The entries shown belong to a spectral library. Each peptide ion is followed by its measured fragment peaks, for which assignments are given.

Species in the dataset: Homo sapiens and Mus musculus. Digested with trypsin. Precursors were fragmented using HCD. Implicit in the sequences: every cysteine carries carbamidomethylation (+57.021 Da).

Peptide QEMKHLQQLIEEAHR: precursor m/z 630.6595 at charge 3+
110.071	21	immonium H
119.081	7	?
120.081	100	?
131.118	5	?
136.075	11	?
175.119	9	y1
195.076	3	?
212.102	4	?
221.128	4	?
223.155	7	?
230.112	16	a2
231.113	12	?
233.164	9	?
242.149	11	?
246.155	9	?
248.139	5	?
249.122	6	?
251.150	16	?
258.106	6	b2
261.159	4	?
276.134	3	?
314.165	4	?
342.144	4	?
347.182	8	?
359.171	4	?
360.152	4	?
365.193	11	?
371.192	7	?
377.181	8	?
383.215	16	y3
389.218	5	?
500.259	10	?
502.253	3	?
502.749	5	?
512.257	19	y4
528.256	37	?
553.290	9	y9-H2O++
553.786	14	y9-NH3++
562.296	7	y9++
599.330	5	?
601.317	3	?
618.837	8	y10++
625.341	24	b10++
627.325	23	?
692.372	10	?
718.376	5	?
728.373	3	?
736.376	6	y6-H2O
739.360	4	?
747.394	7	?
747.892	9	?
753.399	29	?
756.368	44	?
807.426	4	?
866.483	26	?
903.435	12	?
978.509	4	?
986.472	4	?
995.525	30	y8
1106.559	8	y9-NH3
1123.583	25	y9
1132.549	4	?
1236.668	13	y10
1383.737	7	?
How sure: 0.98